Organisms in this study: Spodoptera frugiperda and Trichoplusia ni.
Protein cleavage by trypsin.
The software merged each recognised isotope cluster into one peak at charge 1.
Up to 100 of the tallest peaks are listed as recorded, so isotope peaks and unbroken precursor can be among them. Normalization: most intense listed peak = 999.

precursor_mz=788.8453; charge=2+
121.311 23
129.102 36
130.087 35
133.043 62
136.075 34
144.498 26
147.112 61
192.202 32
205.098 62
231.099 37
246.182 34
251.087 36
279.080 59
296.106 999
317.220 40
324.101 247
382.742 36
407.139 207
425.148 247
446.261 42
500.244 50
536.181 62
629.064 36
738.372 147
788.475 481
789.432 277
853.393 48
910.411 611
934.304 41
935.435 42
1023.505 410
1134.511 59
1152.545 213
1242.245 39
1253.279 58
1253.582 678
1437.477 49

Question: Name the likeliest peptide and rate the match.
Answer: C[Carbamidomethyl]YTELGDYEEAVK, confident, 99%

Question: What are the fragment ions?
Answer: 296.106 is a(2) | 1253.582 is y(11) | 910.411 is y(8) | 1023.505 is y(9) | 324.101 is b(2) | 425.148 is b(3) | 1152.545 is y(10) | 407.139 is b(3)-H2O | 738.372 is y(6) | 536.181 is b(4)-H2O | 133.043 is a(1) | 147.112 is y(1) | 1134.511 is y(10)-H2O | 853.393 is y(7) | 446.261 is y(4) | 317.220 is y(3) | 231.099 is internal TE | 129.102 is y(1)-H2O | 130.087 is y(1)-NH3 | 246.182 is y(2) | 136.075 is imm(Y)